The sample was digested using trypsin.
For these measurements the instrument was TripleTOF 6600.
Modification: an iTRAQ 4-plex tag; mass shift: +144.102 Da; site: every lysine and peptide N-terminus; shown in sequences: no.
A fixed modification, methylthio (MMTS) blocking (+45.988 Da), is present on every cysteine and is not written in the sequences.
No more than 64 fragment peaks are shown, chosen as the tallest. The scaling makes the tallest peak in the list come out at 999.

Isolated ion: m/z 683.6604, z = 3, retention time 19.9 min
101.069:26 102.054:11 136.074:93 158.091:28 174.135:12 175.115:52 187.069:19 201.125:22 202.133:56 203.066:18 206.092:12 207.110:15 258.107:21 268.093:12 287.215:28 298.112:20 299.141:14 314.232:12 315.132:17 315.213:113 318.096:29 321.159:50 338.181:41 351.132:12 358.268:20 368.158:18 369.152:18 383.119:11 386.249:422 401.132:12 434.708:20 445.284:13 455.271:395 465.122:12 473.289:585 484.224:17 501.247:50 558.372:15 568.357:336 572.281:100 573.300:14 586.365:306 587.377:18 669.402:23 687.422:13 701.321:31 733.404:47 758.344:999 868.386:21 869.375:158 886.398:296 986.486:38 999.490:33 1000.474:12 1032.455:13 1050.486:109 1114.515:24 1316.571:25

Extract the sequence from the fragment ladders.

The precursor sits at m/z 683.6604 with charge 3+, so the neutral mass is 2047.959 Da.

The y series goes from the C-terminus, and its starting value is water plus a proton (19.018):
y1 175.115: +156.097 = R
y2 338.181: +163.066 = Y
y3 501.247: +163.066 = Y
y4 572.281: +71.034 = A
y5 701.321: +129.040 = E
y6 758.344: +57.023 = G
y7 886.398: +128.054 = Q
y8 999.490: +113.092 = L/I
y9 1114.515: +115.025 = D
y11 1316.571: +202.056 = perhaps D + S (order unknown)
Between the last y ion and the whole peptide (MH+): 732.40 = unidentified residues

With a proton (1.007) as the starting point, the b ladder from the N-terminus reads:
b1 202.133: +201.126 = G with the terminal +144.10
b2 315.213: +113.080 = L/I
b3 386.249: +71.036 = A
b4 473.289: +87.040 = S
b5 586.365: +113.076 = L/I
b6 733.404: +147.039 = M(+15.99)
b ion 1050.486: +317.082 = unidentified residues

From these steps alone: GLASLM(ox)[202.056]DLQGEAYYR. Read L as L or I.

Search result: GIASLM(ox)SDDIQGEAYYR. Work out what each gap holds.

202.056 Da is SD, whose residues add up to 202.059.
Whole peptide: calculated 2047.964 Da, measured 2047.959.

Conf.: 99%
Fragment annotation: Imm-Q = 101.069; Imm-E = 102.054; Imm-Y = 136.074; y1-NH3 = 158.091; a1 = 174.135; y1 = 175.115; internal GE = 187.069; internal SL = 201.125; b1 = 202.133; internal SD = 203.066; internal GEA = 258.107; a2 = 287.215; internal QGE = 315.132; b2 = 315.213; internal SDD = 318.096; y2-NH3 = 321.159; y2 = 338.181; b3 = 386.249; y7-H2O++ = 434.708; a4 = 445.284; b4-H2O = 455.271; internal M(ox)SDD = 465.122; b4 = 473.289; y3-NH3 = 484.224; y3 = 501.247; a5 = 558.372; b5-H2O = 568.357; y4 = 572.281; b5 = 586.365; b5 13C = 587.377; b6-CH4SO = 669.402; y5 = 701.321; b6 = 733.404; y6 = 758.344; y7-H2O = 868.386; y7-NH3 = 869.375; y7 = 886.398; b9-CH4SO = 986.486; y8 = 999.490; b9 = 1050.486; y9 = 1114.515; y11 = 1316.571